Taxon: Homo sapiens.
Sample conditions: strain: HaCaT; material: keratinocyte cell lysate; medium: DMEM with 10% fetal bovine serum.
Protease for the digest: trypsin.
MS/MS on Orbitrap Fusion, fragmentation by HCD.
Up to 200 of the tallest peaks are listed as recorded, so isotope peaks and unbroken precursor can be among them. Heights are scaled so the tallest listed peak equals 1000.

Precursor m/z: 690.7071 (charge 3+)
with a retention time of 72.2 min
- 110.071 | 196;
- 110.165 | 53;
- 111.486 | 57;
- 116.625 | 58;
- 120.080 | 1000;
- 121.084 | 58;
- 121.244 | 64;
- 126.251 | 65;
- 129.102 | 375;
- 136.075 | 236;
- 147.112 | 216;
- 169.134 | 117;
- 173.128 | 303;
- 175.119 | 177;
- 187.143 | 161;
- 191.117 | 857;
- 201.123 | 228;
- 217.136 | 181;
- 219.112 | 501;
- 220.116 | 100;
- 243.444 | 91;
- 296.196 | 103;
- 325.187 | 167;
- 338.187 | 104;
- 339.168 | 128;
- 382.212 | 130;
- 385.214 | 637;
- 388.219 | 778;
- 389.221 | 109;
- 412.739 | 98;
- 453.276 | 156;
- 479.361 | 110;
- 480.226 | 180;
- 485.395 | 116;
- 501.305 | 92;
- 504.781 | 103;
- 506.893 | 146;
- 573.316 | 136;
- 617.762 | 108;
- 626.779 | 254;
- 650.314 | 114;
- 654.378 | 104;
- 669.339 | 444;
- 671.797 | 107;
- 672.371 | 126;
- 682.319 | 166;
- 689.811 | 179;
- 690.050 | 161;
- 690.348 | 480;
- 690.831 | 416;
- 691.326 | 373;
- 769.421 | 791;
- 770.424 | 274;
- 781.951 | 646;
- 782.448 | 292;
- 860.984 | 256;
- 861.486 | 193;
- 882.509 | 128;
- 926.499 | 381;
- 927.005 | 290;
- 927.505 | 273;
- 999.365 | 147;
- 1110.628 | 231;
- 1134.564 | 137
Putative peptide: AFMGTPVQKLDLPGNLPGSK [99%]
Modified residues: none; Monoisotopic mass: 2069.0979 Da; Error: +0.7 ppm; Share of listed intensity explained: 58%; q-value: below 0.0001; Protein: Proliferation marker protein Ki-67 (MKI67, P46013); Order not fixed by the main ion series: A1-F2, G4-T5, P6-K9, L10-D11, G14-N15, P17-S19
Fragment matches: y1 at 147.112; y4 at 388.219; y5 at 501.305; y7 at 672.371; y8 at 769.421; y8++ at 385.214; y9 at 882.509; y11 at 1110.628; y15++ at 781.951; y17++ at 860.984; y18++ at 926.499; b2 at 219.112; y1-H2O at 129.102; a2 at 191.117; int. PVQ at 325.187; int. LPGN at 382.212; immonium F at 120.080; immonium F 13C at 121.084; b2 13C at 220.116; y4 13C at 389.221; y8 13C at 770.424; y15++ 13C at 782.448; y17++ 13C at 861.486; y18++ 13C at 927.005; y18++ 13C2 at 927.505